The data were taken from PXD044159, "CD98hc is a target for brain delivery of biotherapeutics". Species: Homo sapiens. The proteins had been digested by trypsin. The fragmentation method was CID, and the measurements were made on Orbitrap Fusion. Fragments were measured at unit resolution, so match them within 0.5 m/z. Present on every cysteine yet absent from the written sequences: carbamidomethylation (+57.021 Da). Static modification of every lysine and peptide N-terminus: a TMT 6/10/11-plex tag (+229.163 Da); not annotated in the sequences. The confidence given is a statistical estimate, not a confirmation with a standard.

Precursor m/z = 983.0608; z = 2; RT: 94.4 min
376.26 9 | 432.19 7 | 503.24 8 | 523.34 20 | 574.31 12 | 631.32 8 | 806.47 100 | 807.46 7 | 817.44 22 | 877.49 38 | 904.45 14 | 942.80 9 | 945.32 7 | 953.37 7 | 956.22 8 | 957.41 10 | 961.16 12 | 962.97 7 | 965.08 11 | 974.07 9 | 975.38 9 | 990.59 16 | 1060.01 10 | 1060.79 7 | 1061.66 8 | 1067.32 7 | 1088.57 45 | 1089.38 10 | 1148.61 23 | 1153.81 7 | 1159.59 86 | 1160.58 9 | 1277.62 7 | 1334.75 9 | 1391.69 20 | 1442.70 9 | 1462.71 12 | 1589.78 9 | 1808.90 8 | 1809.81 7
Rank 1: TTAAGGESALAPSVFK 99%
Modifications: only the fixed ones
Formula: C82[13C]8H147N19[15N]2O27
Theoretical neutral mass: 1964.0984 Da
Intensity explained: 84%
Bond coverage: 12 of 15
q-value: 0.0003
Protein match: Microtubule-associated protein 2 (MAP2, P11137)
Position in protein: 1506-1521
Organism: Homo sapiens
Precursor neutral mass: 1964.107 Da
Stretches of unproven order: T1-T2, P12-V14
Assignments: 376.26 (y1) | 523.34 (y2) | 806.47 (y5) | 877.49 (y6) | 990.59 (y7) | 1061.66 (y8) | 1148.61 (y9) | 1277.62 (y10) | 1334.75 (y11) | 1391.69 (y12) | 1462.71 (y13) | 432.19 (b2) | 503.24 (b3) | 574.31 (b4) | 631.32 (b5) | 817.44 (b7) | 904.45 (b8) | 975.38 (b9) | 1088.57 (b10) | 1159.59 (b11) | 1442.70 (b14) | 1589.78 (b15) | 957.41 (b9-H2O) | 974.07 (precursor-H2O 2+) | 807.46 (y5 iso1) | 1089.38 (b10 iso1) | 1160.58 (b11 iso1)